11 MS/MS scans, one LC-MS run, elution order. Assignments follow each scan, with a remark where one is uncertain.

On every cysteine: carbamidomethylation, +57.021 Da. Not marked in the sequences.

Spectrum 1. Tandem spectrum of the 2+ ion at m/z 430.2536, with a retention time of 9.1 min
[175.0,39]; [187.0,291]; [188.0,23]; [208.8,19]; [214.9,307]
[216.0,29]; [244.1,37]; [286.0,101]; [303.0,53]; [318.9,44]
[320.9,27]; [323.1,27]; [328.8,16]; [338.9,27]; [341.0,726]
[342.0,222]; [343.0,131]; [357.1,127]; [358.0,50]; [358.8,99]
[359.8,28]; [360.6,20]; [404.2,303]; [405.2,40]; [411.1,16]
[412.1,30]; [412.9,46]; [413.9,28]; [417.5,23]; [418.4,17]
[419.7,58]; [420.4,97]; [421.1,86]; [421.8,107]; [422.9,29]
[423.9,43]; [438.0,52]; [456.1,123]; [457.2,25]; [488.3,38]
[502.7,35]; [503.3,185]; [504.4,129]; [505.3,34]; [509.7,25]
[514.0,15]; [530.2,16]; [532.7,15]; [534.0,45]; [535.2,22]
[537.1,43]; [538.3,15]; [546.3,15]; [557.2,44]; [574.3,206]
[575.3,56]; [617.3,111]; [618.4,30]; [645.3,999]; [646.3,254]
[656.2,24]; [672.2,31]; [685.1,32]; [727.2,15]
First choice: TLAAVTQR (prob. 99%)
Bond coverage: 6 of 7
Marked peaks:
175.0 → y1
187.0 → a2
214.9 → b2
286.0 → b3 or y2-NH3
303.0 → y2
357.1 → b4
404.2 → y3
405.2 → y3 isotope
456.1 → b5
457.2 → b5 isotope
503.3 → y4
574.3 → y5
575.3 → y5 isotope
645.3 → y6
646.3 → y6 isotope

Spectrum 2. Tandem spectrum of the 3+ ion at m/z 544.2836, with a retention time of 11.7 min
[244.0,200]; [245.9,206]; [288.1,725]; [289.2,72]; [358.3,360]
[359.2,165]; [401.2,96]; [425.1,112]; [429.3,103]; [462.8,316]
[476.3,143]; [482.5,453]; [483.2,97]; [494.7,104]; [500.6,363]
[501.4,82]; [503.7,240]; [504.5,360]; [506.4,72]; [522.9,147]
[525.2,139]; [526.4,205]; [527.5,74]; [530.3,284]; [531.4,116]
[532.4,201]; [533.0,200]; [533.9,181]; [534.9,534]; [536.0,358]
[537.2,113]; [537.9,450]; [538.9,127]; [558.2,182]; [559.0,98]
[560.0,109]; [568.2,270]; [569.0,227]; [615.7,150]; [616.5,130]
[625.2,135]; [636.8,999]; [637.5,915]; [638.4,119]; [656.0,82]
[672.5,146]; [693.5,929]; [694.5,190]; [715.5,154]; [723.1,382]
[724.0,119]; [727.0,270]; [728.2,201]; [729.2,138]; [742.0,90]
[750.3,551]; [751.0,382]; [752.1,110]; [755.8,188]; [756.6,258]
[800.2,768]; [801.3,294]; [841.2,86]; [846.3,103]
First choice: MNIHEYQGKEILR (prob. 99%)
Bond coverage: 9 of 12
Marked peaks:
245.9 → b2
288.1 → y2
358.3 → y6++
401.2 → y3
462.8 → y11+++
500.6 → y12+++
503.7 → y8++
530.3 → y4
531.4 → y4 isotope
568.2 → y9++
615.7 → b10++
625.2 → b5
636.8 → y10++
672.5 → b11++
693.5 → y11++
715.5 → y6
750.3 → y12++

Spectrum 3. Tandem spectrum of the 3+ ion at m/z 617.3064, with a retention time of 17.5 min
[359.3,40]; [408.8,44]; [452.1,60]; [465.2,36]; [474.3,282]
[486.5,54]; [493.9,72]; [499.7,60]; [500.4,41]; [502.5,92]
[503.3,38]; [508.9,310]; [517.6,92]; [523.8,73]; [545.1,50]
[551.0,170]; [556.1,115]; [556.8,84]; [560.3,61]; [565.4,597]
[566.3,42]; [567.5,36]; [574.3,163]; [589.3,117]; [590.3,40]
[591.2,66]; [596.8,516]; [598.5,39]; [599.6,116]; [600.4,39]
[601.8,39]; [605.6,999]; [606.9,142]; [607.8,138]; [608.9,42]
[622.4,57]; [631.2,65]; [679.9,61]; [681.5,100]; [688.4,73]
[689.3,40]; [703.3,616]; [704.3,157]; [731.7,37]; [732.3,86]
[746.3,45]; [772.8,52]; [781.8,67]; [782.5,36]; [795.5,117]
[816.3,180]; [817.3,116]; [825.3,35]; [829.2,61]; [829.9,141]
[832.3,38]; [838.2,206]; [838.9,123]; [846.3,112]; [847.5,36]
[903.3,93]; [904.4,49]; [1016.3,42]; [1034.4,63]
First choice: RAEFDLNTSINDDAIR (prob. 99%)
Bond coverage: 8 of 15
Marked peaks:
359.3 → y3
474.3 → y4 or b8++
502.5 → y9++
508.9 → b9-H2O++
517.6 → b9++
565.4 → b10-H2O++
574.3 → b10++
589.3 → y5
590.3 → y5 isotope
631.2 → b11++
703.3 → y6
704.3 → y6 isotope
732.3 → b6
746.3 → b13++
781.8 → b14++
816.3 → y7
817.3 → y7 isotope
838.2 → b15++ or y15-H2O++
846.3 → b7
903.3 → y8
904.4 → y8 isotope
1034.4 → b9

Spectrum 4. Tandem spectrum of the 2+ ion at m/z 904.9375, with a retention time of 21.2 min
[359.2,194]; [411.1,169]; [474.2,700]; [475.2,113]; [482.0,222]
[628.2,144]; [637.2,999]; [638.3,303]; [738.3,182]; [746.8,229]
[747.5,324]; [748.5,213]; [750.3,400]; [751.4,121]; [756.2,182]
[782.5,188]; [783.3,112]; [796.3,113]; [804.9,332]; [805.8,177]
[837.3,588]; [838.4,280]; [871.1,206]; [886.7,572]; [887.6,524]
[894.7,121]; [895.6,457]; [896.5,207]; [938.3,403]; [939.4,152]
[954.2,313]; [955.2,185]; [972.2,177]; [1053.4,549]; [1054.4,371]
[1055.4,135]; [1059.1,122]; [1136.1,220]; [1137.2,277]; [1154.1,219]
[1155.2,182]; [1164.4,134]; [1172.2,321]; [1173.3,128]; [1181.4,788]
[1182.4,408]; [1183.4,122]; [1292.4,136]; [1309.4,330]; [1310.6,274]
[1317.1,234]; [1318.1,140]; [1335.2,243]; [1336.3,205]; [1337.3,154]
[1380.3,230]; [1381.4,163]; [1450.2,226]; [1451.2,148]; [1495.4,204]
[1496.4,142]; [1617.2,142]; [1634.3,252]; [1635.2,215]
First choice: EALDAQQDTSLYDALR (prob. 99%)
Bond coverage: 12 of 15
Marked peaks:
359.2 → y3
411.1 → b4-H2O
474.2 → y4
475.2 → y4 isotope
482.0 → b5-H2O
628.2 → b6
637.2 → y5
638.3 → y5 isotope
738.3 → b7-H2O
750.3 → y6
751.4 → y6 isotope
756.2 → b7
804.9 → y14++
837.3 → y7
838.4 → y7 isotope
871.1 → b8
895.6 → prec-H2O++
938.3 → y8
939.4 → y8 isotope
954.2 → b9-H2O
972.2 → b9
1053.4 → y9
1054.4 → y9 isotope
1059.1 → b10
1164.4 → y10-NH3
1172.2 → b11
1173.3 → b11 isotope
1181.4 → y10
1182.4 → y10 isotope
1292.4 → y11-NH3
1309.4 → y11
1310.6 → y11 isotope
1380.3 → y12
1381.4 → y12 isotope
1495.4 → y13
1496.4 → y13 isotope

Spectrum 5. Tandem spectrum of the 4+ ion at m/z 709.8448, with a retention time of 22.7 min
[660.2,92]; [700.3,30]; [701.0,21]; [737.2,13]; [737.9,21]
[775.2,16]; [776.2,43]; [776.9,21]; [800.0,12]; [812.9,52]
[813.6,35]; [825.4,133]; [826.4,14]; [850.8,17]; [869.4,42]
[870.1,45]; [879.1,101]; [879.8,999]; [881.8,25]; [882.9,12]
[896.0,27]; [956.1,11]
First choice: SIYFDFDSYSVKPEYQGLLGQHSR (prob. 60%)
Marked peaks:
825.4 → y21+++
879.8 → y22+++

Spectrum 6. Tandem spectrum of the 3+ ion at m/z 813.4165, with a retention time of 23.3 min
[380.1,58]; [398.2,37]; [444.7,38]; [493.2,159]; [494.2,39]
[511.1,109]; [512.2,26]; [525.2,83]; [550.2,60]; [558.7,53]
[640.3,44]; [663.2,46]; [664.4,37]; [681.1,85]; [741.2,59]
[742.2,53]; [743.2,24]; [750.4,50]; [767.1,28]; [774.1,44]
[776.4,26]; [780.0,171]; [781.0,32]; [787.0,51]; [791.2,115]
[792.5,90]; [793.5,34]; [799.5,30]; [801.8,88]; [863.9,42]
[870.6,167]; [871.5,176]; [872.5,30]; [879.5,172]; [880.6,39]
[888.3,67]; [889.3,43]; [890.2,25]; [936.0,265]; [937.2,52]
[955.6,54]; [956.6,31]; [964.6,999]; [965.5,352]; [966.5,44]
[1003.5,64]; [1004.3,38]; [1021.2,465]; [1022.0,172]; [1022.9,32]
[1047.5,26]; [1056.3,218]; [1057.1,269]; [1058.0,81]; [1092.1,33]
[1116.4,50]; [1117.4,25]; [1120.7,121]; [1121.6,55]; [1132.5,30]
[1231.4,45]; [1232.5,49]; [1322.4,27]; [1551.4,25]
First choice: TPGAALGLQPSTLDLDFTDHGGVR (prob. 99%)
Bond coverage: 15 of 23
Marked peaks:
380.1 → b5-H2O
398.2 → b5
493.2 → b6-H2O
494.2 → b6-H2O isotope
511.1 → b6
512.2 → b6 isotope
525.2 → y5
550.2 → b7-H2O
558.7 → y10++
640.3 → y6
663.2 → b8-H2O
681.1 → b8 or y19+++
741.2 → y7
780.0 → y23+++
791.2 → b9-H2O
792.5 → b9-NH3
793.5 → b9-NH3 isotope
870.6 → y16-H2O++ or y16-NH3++
879.5 → y16++
936.0 → y17++
964.6 → y18++
1003.5 → y9
1004.3 → y9 isotope
1021.2 → y19++
1056.3 → y20++
1092.1 → y21++
1116.4 → y10
1117.4 → y10 isotope
1120.7 → y22++
1132.5 → b23++
1231.4 → y11
1322.4 → b14

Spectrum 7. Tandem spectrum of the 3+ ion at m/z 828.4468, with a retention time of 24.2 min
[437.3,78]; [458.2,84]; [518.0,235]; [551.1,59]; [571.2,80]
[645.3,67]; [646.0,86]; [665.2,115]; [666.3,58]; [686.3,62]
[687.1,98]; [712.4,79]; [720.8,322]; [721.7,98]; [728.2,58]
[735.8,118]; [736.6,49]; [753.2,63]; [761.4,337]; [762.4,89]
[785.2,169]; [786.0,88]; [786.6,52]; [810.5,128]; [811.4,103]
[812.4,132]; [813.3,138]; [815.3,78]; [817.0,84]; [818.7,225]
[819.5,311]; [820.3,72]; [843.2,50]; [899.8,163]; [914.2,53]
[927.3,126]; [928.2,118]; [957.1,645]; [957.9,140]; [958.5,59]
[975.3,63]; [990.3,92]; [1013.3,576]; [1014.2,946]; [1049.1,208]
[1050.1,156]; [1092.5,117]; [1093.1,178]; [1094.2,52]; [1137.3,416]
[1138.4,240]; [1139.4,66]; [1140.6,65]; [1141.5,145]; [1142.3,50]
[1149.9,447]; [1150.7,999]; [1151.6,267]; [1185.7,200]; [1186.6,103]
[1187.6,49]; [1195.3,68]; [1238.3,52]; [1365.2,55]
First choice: IADSALDEVVVTDTIPLREDAIK (prob. 90%)
Bond coverage: 9 of 22
Marked peaks:
458.2 → b5 or y12+++
571.2 → b6
665.2 → b13++
735.8 → y13++
815.3 → b8
899.8 → y16++
957.1 → y17++
1013.3 → b10 or y18++
1049.1 → y19++
1093.1 → y20++
1149.9 → y21++
1185.7 → y22++

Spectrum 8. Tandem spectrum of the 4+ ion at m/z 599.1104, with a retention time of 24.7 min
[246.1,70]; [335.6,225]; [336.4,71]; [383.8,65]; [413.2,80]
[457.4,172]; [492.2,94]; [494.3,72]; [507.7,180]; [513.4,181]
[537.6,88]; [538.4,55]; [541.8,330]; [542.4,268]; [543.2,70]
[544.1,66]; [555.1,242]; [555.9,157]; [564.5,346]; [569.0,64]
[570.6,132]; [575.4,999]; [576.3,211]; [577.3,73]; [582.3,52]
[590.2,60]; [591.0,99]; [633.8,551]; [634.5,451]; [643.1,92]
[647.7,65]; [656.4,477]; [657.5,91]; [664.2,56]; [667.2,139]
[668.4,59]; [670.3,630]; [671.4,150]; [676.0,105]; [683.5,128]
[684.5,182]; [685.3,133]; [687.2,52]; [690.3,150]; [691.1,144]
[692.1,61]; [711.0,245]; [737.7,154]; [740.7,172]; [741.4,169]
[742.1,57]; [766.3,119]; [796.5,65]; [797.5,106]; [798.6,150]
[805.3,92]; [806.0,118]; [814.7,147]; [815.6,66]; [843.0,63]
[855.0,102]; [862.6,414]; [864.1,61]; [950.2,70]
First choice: AGKAPIEVFTLAIGNIKPVVEVK (prob. 99%)
Bond coverage: 10 of 22
Marked peaks:
246.1 → y2
383.8 → b8++
457.4 → b9++
507.7 → b10++
513.4 → y9++
541.8 → y10++
564.5 → b11++
575.4 → b17+++
591.0 → b12-H2O++
633.8 → y12++
656.4 → b13++
667.2 → b7
668.4 → b7 isotope
670.3 → y6
671.4 → y6 isotope
676.0 → b14-H2O++
685.3 → b14++
690.3 → y13++
742.1 → b15++
766.3 → b8
798.6 → y7 or b16++
814.7 → y15++
862.6 → b17++
864.1 → y16++

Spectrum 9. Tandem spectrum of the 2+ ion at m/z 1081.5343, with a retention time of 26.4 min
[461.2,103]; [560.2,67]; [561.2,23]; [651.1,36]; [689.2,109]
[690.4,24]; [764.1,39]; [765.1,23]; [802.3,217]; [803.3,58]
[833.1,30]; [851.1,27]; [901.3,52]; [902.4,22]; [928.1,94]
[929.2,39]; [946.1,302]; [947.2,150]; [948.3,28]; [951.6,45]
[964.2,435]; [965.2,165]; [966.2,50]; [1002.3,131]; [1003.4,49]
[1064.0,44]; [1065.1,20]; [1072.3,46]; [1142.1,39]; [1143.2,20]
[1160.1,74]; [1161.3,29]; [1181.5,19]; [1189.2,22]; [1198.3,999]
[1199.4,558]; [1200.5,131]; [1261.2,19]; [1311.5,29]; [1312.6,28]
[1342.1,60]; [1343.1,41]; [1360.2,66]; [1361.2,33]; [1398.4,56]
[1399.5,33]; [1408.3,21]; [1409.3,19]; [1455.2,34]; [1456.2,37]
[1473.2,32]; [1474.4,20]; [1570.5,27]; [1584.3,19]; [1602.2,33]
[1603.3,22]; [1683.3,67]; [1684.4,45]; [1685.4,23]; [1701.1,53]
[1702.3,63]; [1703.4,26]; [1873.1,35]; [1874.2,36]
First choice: IFTDDGDSIPVTVLEVGDNR (prob. 99%)
Bond coverage: 11 of 19
Marked peaks:
461.2 → y4
560.2 → y5
561.2 → y5 isotope
689.2 → y6
764.1 → b7
765.1 → b7 isotope
802.3 → y7
803.3 → y7 isotope
833.1 → b8-H2O
851.1 → b8
901.3 → y8
902.4 → y8 isotope
946.1 → b9-H2O
947.2 → b9-H2O isotope
951.6 → y18++
964.2 → b9
965.2 → b9 isotope
1002.3 → y9
1003.4 → y9 isotope
1072.3 → prec-H2O++
1181.5 → y11-NH3
1198.3 → y11
1199.4 → y11 isotope
1261.2 → b12
1311.5 → y12
1312.6 → y12 isotope
1570.5 → y15

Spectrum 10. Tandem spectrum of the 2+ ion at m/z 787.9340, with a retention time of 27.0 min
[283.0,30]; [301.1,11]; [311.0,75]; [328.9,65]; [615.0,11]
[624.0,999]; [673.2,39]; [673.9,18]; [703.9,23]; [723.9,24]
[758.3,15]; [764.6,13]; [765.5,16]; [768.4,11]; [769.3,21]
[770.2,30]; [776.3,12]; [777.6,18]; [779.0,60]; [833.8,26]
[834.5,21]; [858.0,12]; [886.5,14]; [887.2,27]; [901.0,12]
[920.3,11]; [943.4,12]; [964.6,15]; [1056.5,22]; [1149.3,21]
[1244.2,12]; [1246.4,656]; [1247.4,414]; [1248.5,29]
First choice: GATVPPFENALFALK (prob. 90%)
Bond coverage: 4 of 14
Marked peaks:
311.0 → b4-H2O
328.9 → b4
624.0 → y11++
673.2 → y12++
723.9 → y13++
887.2 → y8-H2O
1149.3 → y10
1246.4 → y11
1247.4 → y11 isotope

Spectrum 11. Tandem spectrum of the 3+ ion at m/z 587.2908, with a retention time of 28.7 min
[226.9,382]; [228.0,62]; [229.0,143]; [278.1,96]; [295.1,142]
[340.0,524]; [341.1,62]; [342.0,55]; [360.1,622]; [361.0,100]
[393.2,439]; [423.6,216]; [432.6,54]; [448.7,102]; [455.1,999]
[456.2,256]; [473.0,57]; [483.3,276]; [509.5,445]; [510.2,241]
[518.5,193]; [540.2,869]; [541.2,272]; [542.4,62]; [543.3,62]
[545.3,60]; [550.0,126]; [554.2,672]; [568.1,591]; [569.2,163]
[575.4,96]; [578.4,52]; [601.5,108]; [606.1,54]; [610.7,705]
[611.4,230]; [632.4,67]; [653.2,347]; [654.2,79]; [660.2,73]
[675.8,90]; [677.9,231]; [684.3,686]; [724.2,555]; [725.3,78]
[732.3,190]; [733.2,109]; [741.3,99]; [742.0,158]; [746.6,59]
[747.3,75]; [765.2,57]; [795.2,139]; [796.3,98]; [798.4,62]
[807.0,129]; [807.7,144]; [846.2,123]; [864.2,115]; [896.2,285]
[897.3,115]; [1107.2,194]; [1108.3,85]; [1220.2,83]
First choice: YDLSAGASVTAALFDMK (prob. 99%)
Bond coverage: 11 of 16
Marked peaks:
278.1 → y2
393.2 → y3
423.6 → b9-H2O++
432.6 → b9++
448.7 → y8++
483.3 → b10++
509.5 → b11-H2O++
518.5 → b11++
540.2 → y4
541.2 → y4 isotope
545.3 → b12-H2O++
550.0 → b5
554.2 → b12++
606.1 → y12++
610.7 → b13++
632.4 → y13-H2O++
653.2 → y5
654.2 → y5 isotope
660.2 → b7-H2O
684.3 → b14++
724.2 → y6
725.3 → y6 isotope
741.3 → y15++
747.3 → b8-H2O
765.2 → b8
795.2 → y7
798.4 → b16-H2O++
807.7 → b16++
846.2 → b9-H2O
864.2 → b9
896.2 → y8
897.3 → y8 isotope
1107.2 → b12
1108.3 → b12 isotope

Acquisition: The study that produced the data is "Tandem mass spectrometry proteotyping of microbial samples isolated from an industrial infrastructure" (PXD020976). Proteins were digested with trypsin. Instrument used: LTQ Orbitrap. Low-resolution MS/MS; allow 0.5 m/z on fragment masses.